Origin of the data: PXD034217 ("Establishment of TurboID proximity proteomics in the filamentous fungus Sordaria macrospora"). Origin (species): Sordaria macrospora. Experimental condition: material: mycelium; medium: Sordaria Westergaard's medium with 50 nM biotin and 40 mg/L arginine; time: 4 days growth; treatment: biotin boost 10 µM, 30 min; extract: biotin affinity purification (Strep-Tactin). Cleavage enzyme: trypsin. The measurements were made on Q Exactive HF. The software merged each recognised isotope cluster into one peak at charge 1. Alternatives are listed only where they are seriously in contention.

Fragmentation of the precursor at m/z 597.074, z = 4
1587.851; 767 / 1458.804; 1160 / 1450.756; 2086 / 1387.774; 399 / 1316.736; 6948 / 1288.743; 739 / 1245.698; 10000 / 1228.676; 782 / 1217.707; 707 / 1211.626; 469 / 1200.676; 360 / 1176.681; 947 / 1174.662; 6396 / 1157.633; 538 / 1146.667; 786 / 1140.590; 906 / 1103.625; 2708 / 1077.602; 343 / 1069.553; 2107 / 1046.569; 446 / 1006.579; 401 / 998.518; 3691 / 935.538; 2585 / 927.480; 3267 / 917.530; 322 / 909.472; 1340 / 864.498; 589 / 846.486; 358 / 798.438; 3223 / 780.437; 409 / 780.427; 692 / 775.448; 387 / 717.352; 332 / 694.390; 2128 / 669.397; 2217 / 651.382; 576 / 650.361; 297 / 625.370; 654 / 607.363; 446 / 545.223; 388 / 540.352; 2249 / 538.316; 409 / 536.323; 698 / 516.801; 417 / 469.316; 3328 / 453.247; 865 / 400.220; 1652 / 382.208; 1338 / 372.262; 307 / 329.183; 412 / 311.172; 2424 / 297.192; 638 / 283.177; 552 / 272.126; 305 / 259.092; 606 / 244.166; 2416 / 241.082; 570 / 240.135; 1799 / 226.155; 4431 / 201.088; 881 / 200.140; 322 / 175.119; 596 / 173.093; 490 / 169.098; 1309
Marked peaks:
244.166	y2
372.262	y3
469.316	y4
540.352	y5
669.397	y6
798.438	y7
927.480	y8
998.518	y9
1069.553	y10
1140.590	y11
1211.626	y12
1450.756	y15
200.140	b2
329.183	b3
400.220	b4
625.370	b6
864.498	b9
935.538	b10
516.801	b11²⁺
1103.625	b12
1174.662	b13
1245.698	b14
1316.736	b15
1387.774	b16
694.390	b16²⁺
1458.804	b17
1587.851	b18
226.155	y2-H2O
651.382	y6-H2O
780.427	y7-H2O
909.472	y8-H2O
311.172	b3-H2O
382.208	b4-H2O
240.135	b5-H2O²⁺
607.363	b6-H2O
775.448	b8-H2O
846.486	b9-H2O
917.530	b10-H2O
1157.633	b13-NH3
1228.676	b14-NH3
650.361	b15-NH3²⁺
1146.667	a13
1217.707	a14
1288.743	a15
169.098	AP internal
173.093	AE-CO internal
201.088	AE internal
241.082	EE-H2O internal
259.092	EE internal
272.126	AEA internal
297.192	APK internal
453.247	PAAAAA internal
536.323	PKPAAA internal
Putative peptide: KAEAPKPAAAPAAAAAAEEEAPKPK 0.99
Calculated monoisotopic mass: 2384.2700 Da
Intensity explained: 94%
Bonds covered: 19 of 24
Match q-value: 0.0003
Protein match: Uncharacterized protein (SMACR_02671, A0A8S9A356)
Organism: Sordaria macrospora
Observed mass: 2384.267 Da